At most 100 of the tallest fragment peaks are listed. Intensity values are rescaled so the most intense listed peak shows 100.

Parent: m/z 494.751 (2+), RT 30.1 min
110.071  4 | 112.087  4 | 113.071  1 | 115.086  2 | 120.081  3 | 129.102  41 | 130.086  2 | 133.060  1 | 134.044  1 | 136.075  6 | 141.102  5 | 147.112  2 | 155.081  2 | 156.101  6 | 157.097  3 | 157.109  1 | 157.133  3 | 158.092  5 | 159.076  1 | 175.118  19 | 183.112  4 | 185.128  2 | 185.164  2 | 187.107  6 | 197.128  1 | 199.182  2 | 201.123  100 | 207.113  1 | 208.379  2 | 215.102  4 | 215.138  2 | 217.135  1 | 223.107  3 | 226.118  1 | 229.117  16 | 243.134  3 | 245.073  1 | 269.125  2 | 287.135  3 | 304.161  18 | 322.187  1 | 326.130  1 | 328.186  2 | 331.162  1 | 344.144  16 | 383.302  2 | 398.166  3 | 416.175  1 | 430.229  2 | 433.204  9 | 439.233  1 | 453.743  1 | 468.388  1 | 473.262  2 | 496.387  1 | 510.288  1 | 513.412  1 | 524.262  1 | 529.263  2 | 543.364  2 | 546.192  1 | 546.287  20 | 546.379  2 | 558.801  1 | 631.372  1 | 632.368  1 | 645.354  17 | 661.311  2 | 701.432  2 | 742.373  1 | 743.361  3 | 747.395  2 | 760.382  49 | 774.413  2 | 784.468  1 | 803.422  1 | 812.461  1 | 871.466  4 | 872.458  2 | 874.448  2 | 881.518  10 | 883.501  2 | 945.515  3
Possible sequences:
* DIDVIEER [99%]
Chemical formula: C41H69N11O17
Explained intensity: 64%
Bonds covered: 6 of 7
Observed mass: 987.487 Da
What each peak is: 175.118: y1, 304.161: y2, 433.204: y3, 546.287: y4, 645.354: y5, 760.382: y6, 229.117: b2, 344.144: b3, 157.109: y1-18, 158.092: y1-17, 287.135: y2-17, 416.175: y3-17, 529.263: y4-17, 742.373: y6-18, 743.361: y6-17, 326.130: b3-18, 201.123: a2, 187.107: internal DV-28, 215.102: internal DV, 215.138: internal IE-28, 243.134: internal IE, 328.186: internal IDV, 112.087: Imm-R-17

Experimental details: The digesting enzyme was trypsin. MS/MS on Q Exactive, fragmentation by HCD.